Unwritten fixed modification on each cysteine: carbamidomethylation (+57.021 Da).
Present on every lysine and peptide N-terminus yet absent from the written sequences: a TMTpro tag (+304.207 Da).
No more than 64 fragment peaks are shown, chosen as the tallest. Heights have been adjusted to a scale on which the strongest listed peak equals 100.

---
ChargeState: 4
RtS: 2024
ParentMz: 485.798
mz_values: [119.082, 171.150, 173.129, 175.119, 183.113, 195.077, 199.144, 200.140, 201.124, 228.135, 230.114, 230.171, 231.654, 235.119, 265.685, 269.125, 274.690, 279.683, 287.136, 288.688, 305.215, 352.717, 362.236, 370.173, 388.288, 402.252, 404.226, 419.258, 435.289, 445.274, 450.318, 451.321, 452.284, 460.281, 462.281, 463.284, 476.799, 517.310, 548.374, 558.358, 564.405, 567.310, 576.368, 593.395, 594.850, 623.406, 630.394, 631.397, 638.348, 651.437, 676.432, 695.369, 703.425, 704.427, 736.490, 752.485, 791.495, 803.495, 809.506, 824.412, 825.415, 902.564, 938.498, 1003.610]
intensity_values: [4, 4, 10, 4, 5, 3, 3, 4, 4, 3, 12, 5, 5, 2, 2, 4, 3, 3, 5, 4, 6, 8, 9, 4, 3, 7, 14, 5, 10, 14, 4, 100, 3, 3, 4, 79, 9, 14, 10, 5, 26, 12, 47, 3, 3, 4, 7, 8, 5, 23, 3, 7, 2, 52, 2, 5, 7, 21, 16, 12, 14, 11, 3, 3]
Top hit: GTIQVVTQGTSLK
How sure: secure, 99%
Modified residues: only the fixed ones
Elemental formula: C73[13C]14H152N18[15N]4O26
Share of listed intensity explained: 73%
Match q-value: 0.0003
From protein: D-3-phosphoglycerate dehydrogenase (Phgdh, Q61753)
Order not shown by the fragments: none
Peak labels: {"VV-CO internal": 171.15, "VT-CO internal": 173.13, "VT-H2O internal": 183.11, "VV internal": 199.14, "QV-CO internal": 200.14, "VT internal": 201.12, "QV internal": 228.14, "TQ internal": 230.11, "TQG-H2O internal": 269.13, "TQG internal": 287.14, "whole tag": 305.22, "b1": 362.24, "a2": 435.29, "b2-H2O": 445.27, "y1": 451.32, "y6-H2O^2": 460.28, "b2": 463.28, "a3": 548.37, "b3-H2O": 558.36, "y2": 564.41, "b3": 576.37, "y3": 651.44, "a4": 676.43, "b4": 704.43, "y4": 752.49, "y5-H2O": 791.50, "b5": 803.50, "y5": 809.51, "b6": 902.56, "b7": 1003.61}

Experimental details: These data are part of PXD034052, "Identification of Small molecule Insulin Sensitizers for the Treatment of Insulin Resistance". The sample was prepared from Mus musculus. The sample: multiplex: pooled TMTpro-16plex channels of mixed experimental conditions. Cleaved with trypsin. Data were collected with HCD fragmentation on Orbitrap Eclipse.